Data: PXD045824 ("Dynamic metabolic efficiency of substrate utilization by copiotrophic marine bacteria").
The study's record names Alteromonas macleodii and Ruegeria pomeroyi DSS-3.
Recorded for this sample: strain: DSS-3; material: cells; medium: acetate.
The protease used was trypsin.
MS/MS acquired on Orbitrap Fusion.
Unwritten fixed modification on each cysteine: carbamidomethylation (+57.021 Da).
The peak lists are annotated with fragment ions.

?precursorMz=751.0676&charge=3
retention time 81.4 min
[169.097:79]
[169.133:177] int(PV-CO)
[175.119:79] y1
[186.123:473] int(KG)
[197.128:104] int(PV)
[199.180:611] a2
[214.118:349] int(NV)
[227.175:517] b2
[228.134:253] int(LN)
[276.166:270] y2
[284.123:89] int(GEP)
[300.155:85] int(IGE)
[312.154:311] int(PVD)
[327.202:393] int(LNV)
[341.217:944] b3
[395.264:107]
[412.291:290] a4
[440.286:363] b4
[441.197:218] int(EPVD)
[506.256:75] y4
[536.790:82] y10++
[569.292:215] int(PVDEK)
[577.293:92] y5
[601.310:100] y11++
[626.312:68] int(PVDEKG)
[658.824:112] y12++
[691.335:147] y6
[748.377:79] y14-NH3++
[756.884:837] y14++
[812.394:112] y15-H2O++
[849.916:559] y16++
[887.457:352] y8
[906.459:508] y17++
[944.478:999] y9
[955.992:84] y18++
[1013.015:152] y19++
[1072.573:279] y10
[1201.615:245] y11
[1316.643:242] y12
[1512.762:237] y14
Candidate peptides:
- ILNVIGEPVDEKGPVNATETR - 99%
Modifications: none
Calculated mass: 2250.1856 Da
Precursor error: -2.0 ppm
Intensity explained: 98%
Bond coverage: 15 of 20
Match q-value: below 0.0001
Observed mass: 2250.181 Da